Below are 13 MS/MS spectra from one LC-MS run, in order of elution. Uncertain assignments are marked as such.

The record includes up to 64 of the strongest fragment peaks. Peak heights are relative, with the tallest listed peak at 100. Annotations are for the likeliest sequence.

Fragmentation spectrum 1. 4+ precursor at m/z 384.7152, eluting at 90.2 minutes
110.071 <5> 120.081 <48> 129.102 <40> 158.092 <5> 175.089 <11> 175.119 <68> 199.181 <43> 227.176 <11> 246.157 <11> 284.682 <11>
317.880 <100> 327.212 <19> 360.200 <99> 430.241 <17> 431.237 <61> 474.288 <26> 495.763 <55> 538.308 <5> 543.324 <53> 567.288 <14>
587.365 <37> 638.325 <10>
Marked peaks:
y1 175.12
y2 246.16
y3 360.20
y4 431.24
b3 327.21
b4 474.29
b5 587.37
b8++ 495.76
b11+++ 430.24
y1-NH3 158.09
b2-NH3++ 120.08
Candidates, best first:
  RVAFIKDC(+57.02)LANAR picked at isotope +2 99%
Modified residues: carbamidomethylation on C8
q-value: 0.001
Organism: Pseudomonas putida

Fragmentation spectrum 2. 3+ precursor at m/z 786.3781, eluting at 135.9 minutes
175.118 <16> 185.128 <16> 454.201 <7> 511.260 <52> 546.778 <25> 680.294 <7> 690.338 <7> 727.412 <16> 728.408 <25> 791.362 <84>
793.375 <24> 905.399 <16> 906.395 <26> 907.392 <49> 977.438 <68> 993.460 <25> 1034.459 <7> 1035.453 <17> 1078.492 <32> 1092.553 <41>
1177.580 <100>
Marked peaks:
y1 175.12
y7 791.36
y8 977.44
y9 1078.49
b10++ 511.26
b11 1092.55
b11++ 546.78
b13++ 690.34
Candidates, best first:
  RAHLGNSLDGAWTWGSDQTQR picked at isotope +1 90%
Modified residues: none
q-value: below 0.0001
Organism: Pseudomonas putida

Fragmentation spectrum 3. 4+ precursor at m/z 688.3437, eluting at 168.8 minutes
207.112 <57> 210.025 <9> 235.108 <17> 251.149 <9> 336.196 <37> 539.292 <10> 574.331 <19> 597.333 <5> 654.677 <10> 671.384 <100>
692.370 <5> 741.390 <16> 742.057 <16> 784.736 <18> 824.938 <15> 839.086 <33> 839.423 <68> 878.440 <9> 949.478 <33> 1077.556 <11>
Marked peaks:
y7 878.44
y8 949.48
y9 1077.56
y9++ 539.29
y20+++ 742.06
y21+++ 784.74
y22+++ 839.09
b2 235.11
a2 207.11
y22+++ 13C 839.42
Candidates, best first:
  AYYQSRPLSFDSSAVKAEFQGIER picked at isotope +1 90%
Modified residues: none
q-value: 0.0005
Organism: Pseudomonas putida

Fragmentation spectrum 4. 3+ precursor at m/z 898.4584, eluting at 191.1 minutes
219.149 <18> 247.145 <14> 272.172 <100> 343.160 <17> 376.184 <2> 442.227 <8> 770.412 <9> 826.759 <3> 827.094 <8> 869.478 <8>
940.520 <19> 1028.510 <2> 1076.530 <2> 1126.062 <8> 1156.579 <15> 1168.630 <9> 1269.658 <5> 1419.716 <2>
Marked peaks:
y11 1156.58
y12 1269.66
y19++ 1076.53
y20++ 1126.06
y23+++ 826.76
b4 343.16
b5 442.23
y23+++ 13C 827.09
Candidates, best first:
  VDGAVVDKDFMFVLGATHVC(+57.02)QAGKK picked at isotope +1 60%

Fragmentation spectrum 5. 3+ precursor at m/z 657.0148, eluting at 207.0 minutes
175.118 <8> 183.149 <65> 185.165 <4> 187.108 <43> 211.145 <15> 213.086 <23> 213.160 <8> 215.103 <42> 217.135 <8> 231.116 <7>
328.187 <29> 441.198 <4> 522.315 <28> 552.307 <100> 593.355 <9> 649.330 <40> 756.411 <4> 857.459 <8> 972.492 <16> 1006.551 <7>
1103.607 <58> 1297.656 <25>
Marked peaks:
y1 175.12
y4 522.32
y5 593.36
y6 756.41
y7 857.46
y8 972.49
y11 1297.66
y11++ 649.33
b2 215.10
b3 328.19
a2 187.11
int. LP-CO 183.15
int. VI-CO 185.17
int. LP 211.15
int. PD 213.09
int. VI 213.16
int. VM 231.12
int. PDID 441.20
Candidates, best first:
  DVIVMLPDIDTYAPHIR picked at isotope +1 99%
Modified residues: none
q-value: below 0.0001
Organism: Pseudomonas putida

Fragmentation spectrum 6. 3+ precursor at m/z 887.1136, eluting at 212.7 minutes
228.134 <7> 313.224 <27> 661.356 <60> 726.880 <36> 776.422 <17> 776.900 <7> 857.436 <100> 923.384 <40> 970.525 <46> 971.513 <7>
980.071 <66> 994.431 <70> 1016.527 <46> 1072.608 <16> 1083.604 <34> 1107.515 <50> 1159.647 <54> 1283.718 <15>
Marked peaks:
y9 923.38
y10 994.43
y11 1107.52
b13++ 661.36
b14++ 726.88
b15++ 776.42
int. KLA 313.22
Candidates, best first:
  TKLASHGLDLVDAMVIAADSTASDEK picked at isotope +1 60%

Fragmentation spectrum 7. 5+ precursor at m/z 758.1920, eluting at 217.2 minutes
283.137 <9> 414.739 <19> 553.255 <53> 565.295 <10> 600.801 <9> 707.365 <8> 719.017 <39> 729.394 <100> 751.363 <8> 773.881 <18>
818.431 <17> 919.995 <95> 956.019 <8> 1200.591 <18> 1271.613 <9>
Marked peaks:
y13++ 729.39
y17++ 920.00
b11 1200.59
b11++ 600.80
b12 1271.61
b14++ 773.88
Candidates, best first:
  VVFEHITTSDAAQFVTEAPANVGATITAQHLLYNR picked at isotope +2 60%

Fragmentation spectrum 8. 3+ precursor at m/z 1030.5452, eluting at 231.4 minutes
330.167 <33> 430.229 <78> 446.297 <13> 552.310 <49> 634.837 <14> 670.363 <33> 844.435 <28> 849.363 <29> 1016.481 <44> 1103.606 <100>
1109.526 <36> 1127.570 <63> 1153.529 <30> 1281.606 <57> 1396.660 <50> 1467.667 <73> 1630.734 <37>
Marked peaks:
y7 844.44
y9 1016.48
y10 1153.53
y11 1281.61
b11++ 634.84
b12++ 670.36
Candidates, best first:
  RPQFAQDQLIAALQIIQHGDIQPEAMR picked at isotope +2 40%
  RPQFAQDQLIAALQILQHGDIQPEAMR picked at isotope +2 15%
I/L variants: identical fragment masses.

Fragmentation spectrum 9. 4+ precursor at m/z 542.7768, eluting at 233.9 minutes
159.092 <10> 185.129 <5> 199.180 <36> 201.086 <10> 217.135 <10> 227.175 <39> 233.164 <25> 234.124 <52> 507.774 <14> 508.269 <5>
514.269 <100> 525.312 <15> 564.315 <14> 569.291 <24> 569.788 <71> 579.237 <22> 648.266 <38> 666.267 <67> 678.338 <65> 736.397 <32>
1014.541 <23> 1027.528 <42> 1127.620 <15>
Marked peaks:
y4 525.31
y8 1014.54
y8++ 507.77
y9 1127.62
y9++ 564.32
b5 579.24
b6 666.27
b6-H2O 648.27
Candidates, best first:
  KGDYDSLNFIDNFLHQIK picked at isotope +1 90%
Modified residues: none
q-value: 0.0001
Organism: Pseudomonas putida

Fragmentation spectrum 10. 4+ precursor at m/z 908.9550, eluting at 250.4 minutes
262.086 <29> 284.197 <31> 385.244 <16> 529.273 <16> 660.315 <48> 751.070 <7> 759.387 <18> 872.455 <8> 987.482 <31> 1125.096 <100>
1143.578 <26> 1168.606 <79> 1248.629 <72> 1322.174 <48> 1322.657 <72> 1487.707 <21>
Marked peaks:
y5 529.27
y6 660.32
y7 759.39
y8 872.46
y9 987.48
y11 1143.58
y20++ 1125.10
y21++ 1168.61
y22++ 1248.63
y23++ 1322.17
b3 284.20
b4 385.24
b23++ 1322.66
int. TC(+57.02) 262.09
Candidates, best first:
  GILTC(+57.02)IDNTFC(+57.02)SPWNQRPITLGVDLVMHSASK picked at isotope +2 85%
Modified residues: carbamidomethylation on C5 and carbamidomethylation on C11
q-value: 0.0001
Organism: Pseudomonas putida

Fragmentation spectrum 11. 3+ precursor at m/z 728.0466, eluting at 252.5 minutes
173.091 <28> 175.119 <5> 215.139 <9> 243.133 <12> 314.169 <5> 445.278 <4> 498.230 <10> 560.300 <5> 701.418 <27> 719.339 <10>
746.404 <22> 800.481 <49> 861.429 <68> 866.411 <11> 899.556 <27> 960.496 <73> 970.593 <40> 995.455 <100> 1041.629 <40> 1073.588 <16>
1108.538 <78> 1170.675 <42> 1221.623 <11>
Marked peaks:
y4 445.28
y5 560.30
y7 746.40
y8 861.43
y9 960.50
y10 1073.59
b7 719.34
b8 866.41
b9 995.46
b9++ 498.23
b10 1108.54
b11 1221.62
int. EL-CO 215.14
int. EL 243.13
Candidates, best first:
  TRAEGFGFELIVDSVDNLAK picked at isotope +1 90%
Modified residues: none
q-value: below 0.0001
Organism: Pseudomonas putida

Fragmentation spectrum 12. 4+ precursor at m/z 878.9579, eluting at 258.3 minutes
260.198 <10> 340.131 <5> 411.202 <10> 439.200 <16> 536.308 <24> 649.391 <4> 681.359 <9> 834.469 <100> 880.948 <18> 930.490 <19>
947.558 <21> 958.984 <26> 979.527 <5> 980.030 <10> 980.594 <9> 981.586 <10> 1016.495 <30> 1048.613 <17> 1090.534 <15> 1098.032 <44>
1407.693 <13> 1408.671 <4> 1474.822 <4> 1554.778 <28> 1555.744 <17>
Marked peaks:
y2 260.20
y4 536.31
y5 649.39
y7 834.47
y8 947.56
y9 1048.61
y12 1407.69
y13 1554.78
b13++ 681.36
b14 1474.82
b19++ 979.53
b19++ 13C 980.03
Candidates, best first:
  INEGTVAAIQHINIVGNNVFDDETLGQLFELK picked at isotope +1 85%
Modified residues: none
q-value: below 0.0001
Organism: Pseudomonas putida

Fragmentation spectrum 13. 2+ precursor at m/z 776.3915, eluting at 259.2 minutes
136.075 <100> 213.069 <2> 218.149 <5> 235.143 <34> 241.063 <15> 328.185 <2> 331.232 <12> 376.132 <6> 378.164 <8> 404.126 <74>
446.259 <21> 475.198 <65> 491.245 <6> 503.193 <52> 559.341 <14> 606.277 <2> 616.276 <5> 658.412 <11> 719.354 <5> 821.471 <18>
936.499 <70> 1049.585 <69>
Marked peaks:
y2 218.15
y3 331.23
y4 446.26
y5 559.34
y6 658.41
y7 821.47
y8 936.50
y9 1049.59
b2 241.06
b3 404.13
b4 503.19
b5 616.28
a2 213.07
a3 376.13
a4 475.20
int. VID 328.19
int. DYV 378.16
int. YVID 491.25
immonium Y 136.08
Candidates, best first:
  C(+39.99)PYVIDYVIDLAK 75%

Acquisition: Species sampled: Pseudomonas putida KT2440. Sample conditions: strain: PaW85 (KT2440 isogenic); material: whole cells; genotype: wild type; medium: M9 glucose + casamino acids; time: mid-log phase. Protease for the digest: trypsin. Instrument used: LTQ Orbitrap XL.